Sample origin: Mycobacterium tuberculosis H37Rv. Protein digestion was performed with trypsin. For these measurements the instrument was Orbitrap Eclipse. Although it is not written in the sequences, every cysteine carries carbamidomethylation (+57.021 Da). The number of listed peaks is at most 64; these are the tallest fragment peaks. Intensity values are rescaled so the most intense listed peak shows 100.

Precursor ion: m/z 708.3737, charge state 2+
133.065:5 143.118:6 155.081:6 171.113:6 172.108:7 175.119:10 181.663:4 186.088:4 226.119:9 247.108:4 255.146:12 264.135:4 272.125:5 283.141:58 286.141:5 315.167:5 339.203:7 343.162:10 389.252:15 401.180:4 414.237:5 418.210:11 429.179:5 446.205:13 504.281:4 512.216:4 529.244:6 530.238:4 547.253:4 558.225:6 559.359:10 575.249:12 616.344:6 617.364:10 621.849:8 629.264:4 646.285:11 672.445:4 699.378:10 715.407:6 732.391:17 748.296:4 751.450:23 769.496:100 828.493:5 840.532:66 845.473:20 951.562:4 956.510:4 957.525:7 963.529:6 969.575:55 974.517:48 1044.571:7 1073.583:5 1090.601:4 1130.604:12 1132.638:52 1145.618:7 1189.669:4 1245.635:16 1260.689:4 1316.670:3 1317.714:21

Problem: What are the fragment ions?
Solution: 143.118 = a2, 171.113 = b2, 175.119 = y1, 272.125 = int DGV, 286.141 = b3, 315.167 = a4, 343.162 = b4, 389.252 = y3, 414.237 = y7-H2O^2, 504.281 = y4, 617.364 = y5, 732.391 = y6, 845.473 = y7, 956.510 = y8-H2O, 974.517 = y8, 1073.583 = y9, 1130.604 = y10, 1245.635 = y11, 1316.670 = y12

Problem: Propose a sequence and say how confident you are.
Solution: VADGVELDIDTLR, 0.99
Looks chimeric with: ASITSELVLDNVR/2 at m/z 708.89, with 616.344 = y5, 715.407 = y6, 828.493 = y7, 1044.571 = y9, 1145.618 = y10